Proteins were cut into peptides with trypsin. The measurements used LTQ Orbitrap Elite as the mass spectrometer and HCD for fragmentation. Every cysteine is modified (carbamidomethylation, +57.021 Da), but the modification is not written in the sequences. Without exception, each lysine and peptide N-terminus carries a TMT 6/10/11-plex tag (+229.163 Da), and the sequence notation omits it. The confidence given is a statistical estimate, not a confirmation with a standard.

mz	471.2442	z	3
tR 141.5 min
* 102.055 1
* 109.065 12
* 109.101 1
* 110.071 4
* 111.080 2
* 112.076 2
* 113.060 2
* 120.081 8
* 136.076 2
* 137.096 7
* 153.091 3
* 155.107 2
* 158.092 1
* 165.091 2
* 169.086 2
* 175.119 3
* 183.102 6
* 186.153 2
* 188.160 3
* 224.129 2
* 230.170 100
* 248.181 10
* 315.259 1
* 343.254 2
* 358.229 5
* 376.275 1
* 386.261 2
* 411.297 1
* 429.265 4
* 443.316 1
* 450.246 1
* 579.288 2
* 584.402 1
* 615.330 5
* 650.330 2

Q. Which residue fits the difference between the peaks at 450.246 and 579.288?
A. A difference of 129.042 is observed; it matches glutamate (E), residue mass 129.043.

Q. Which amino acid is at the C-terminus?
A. Arginine, R.

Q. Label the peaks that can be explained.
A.
175.119 → y1
450.246 → y3
579.288 → y4
650.330 → y5
358.229 → b1
429.265 → b2
615.330 → b4
158.092 → y1-NH3
102.055 → immonium E
120.081 → immonium F
230.170 → tag ion

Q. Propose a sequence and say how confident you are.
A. QAADFAEQFR (prob. 0.99)